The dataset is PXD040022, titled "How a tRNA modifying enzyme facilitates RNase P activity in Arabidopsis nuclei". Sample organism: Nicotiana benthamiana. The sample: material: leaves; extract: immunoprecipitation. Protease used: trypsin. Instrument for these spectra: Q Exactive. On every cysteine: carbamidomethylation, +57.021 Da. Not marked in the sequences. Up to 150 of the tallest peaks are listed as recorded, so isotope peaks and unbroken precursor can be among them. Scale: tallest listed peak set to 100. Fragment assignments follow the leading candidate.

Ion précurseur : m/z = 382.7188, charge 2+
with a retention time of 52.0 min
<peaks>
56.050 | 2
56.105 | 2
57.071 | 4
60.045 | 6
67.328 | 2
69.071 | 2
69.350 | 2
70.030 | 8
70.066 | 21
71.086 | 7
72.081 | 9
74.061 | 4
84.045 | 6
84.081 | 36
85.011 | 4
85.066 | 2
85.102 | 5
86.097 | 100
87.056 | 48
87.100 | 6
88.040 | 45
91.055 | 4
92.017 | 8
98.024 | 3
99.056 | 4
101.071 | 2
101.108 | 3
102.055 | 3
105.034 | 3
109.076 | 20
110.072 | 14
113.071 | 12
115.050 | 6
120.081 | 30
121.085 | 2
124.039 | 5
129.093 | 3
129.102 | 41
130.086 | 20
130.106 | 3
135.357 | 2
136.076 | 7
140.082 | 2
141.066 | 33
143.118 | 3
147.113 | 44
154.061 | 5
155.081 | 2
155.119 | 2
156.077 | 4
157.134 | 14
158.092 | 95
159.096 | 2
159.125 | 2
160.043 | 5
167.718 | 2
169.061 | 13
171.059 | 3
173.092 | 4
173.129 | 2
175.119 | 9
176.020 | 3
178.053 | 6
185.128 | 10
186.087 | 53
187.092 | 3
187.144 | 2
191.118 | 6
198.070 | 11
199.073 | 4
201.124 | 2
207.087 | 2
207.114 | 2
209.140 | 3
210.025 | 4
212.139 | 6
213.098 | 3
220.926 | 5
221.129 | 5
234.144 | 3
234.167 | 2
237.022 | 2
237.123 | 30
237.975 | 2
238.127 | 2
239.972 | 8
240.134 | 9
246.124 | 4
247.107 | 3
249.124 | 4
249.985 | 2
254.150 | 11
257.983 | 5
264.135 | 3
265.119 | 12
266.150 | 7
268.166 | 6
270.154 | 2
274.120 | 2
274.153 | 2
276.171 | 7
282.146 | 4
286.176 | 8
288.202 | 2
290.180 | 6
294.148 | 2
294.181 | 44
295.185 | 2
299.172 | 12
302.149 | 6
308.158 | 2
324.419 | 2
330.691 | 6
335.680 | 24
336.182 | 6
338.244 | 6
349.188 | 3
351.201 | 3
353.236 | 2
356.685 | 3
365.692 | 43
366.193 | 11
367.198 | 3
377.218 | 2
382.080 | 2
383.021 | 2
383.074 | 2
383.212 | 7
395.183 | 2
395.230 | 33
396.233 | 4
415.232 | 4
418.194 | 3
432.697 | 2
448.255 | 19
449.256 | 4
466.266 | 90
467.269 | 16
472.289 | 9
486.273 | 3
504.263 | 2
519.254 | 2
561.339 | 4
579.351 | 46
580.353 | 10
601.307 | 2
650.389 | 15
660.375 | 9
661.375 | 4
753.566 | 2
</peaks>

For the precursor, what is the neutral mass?
763.423 Da, from (m/z − 1.00728) × 2.

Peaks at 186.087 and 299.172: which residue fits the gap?
They sit 113.085 apart, and that matches leucine or isoleucine (L/I) (residue mass 113.084).

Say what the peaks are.
147.11 [y1] | 294.18 [y2] | 395.23 [y3] | 466.27 [y4] | 579.35 [y5] | 290.18 [y5++] | 650.39 [y6] | 186.09 [b2] | 299.17 [b3] | 129.10 [y1-H2O] | 130.09 [y1-NH3] | 276.17 [y2-H2O] | 377.22 [y3-H2O] | 448.26 [y4-H2O] | 561.34 [y5-H2O] | 169.06 [b2-NH3] | 282.15 [b3-NH3] | 87.06 [a1] | 158.09 [a2] | 155.08 [int. AT-H2O] | 157.13 [int. AI-CO] | 173.09 [int. AT] | 185.13 [int. AI] | 221.13 [int. TF-CO] | 249.12 [int. TF] | 268.17 [int. IAT-H2O] | 286.18 [int. IAT] | 74.06 [imm T] | 84.08 [imm K-NH3] | 86.10 [imm L/I] | 101.11 [imm K] | 120.08 [imm F] | 87.10 [imm L/I iso1] | 121.09 [imm F iso1] | 130.11 [y1-H2O iso1] | 159.10 [a2 iso1] | 187.09 [b2 iso1] | 295.19 [y2 iso1] | 396.23 [y3 iso1] | 449.26 [y4-H2O iso1] | 467.27 [y4 iso1] | 580.35 [y5 iso1]

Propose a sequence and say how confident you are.
NAIATFK - 0.99

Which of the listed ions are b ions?
b2 and b3.